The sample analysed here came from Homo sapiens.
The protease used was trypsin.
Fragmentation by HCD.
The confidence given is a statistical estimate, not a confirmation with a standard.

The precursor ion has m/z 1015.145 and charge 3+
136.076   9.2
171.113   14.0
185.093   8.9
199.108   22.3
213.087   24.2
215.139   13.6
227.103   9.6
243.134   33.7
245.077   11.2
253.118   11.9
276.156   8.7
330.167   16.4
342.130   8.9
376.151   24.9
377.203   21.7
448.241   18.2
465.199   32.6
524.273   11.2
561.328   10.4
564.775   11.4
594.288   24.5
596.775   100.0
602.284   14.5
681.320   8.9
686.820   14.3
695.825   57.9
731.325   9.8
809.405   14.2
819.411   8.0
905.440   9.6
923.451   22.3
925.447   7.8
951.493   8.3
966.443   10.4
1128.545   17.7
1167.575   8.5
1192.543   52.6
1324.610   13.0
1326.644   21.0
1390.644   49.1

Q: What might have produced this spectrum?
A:
- LESPPPSTNPFLEDEPTPEM[Oxidation]EELATEK (99%)

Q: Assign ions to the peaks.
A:
276.156: y2
377.203: y3
448.241: y4
561.328: y5
819.411: y7
966.443: y8
1192.543: y10
596.775: y10^2
1390.644: y12
695.825: y12^2
243.134: b2
330.167: b3
524.273: b5
809.405: b8
923.451: b9
1167.575: b11
1128.545: y10-CH4SO
564.775: y10-CH4SO^2
1326.644: y12-CH4SO
686.820: y12-H2O^2
905.440: b9-H2O
215.139: a2
171.113: internal-PT-CO
185.093: internal-SP
199.108: internal-PT
227.103: internal-EP
245.077: internal-ED
342.130: internal-DEP
594.288: internal-PPPSTN
602.284: internal-PFLED
731.325: internal-PFLEDE

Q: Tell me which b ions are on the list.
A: b2, b3, b5, b8, b9 and b11.

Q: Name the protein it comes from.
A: Vacuolar protein sorting-associated protein 53 homolog (VPS53, Q5VIR6), residues 375 to 401.